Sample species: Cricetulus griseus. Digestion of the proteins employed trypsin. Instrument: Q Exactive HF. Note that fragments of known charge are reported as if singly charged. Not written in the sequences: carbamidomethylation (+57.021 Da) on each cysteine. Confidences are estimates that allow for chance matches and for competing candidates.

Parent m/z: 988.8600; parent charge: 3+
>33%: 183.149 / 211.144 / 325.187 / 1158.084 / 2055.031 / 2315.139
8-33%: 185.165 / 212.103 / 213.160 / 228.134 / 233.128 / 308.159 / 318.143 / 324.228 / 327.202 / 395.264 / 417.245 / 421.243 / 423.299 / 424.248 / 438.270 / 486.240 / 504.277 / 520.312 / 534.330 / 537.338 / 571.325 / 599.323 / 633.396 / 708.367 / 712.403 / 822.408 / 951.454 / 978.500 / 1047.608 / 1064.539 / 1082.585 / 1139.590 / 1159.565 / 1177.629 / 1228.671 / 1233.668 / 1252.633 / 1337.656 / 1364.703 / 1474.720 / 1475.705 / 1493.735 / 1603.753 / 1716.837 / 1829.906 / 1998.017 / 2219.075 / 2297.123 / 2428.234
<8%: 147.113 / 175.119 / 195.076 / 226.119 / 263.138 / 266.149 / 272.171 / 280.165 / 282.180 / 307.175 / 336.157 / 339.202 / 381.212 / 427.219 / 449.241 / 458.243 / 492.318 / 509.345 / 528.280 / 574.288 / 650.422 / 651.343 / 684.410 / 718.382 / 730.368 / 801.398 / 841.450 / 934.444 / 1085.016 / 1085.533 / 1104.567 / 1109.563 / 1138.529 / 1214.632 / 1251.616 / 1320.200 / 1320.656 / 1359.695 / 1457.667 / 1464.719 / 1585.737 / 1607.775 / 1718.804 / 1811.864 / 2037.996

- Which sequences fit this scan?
  VLNPLLPYGPALIEHCLIENGFSGNVK, probability 99%

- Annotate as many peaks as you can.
  y21 2315.14
y21++ 1158.08
internal PL 211.14
y19 2055.03
internal LNP 325.19
internal PL-CO 183.15
y14 1603.75
a2 185.17
b2 213.16
y21-H2O 2297.12
internal PLL 324.23
y9 951.45
internal PYGPAL 599.32
y8 822.41
y12 1337.66
y22 2428.23
b5-NH3 520.31
y15 1716.84
b3 327.20
y5 504.28
y18 1998.02
y13 1474.72
internal LNPL 438.27
b5 537.34
y7 708.37
internal NP 212.10
y10 1064.54
b6-NH3 633.40
internal PALI 395.26
y16 1829.91
internal LN 228.13
y11 1177.63
y4 417.25
internal PYG 318.14
y14-H2O 1585.74
b6 650.42
y22++ 1214.63
internal GPAL 339.20
y19-NH3 2038.00
y20++ 1109.56
y1 147.11
internal PAL 282.18
y13-NH3 1457.67
a5 509.35
y6 651.34
internal GPA 226.12

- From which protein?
  Ribosome quality control complex subunit NEMF (LOC100771080, A0A8C2MHG6), residues 186 to 212.

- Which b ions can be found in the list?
  b2, b3, b5 and b6.

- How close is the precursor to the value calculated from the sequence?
  +0.1 ppm, based on a calculated m/z of 988.8599.

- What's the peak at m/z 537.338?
  That peak, m/z 537.338, is b5: the first 5 residues (VLNPL), charge 1+.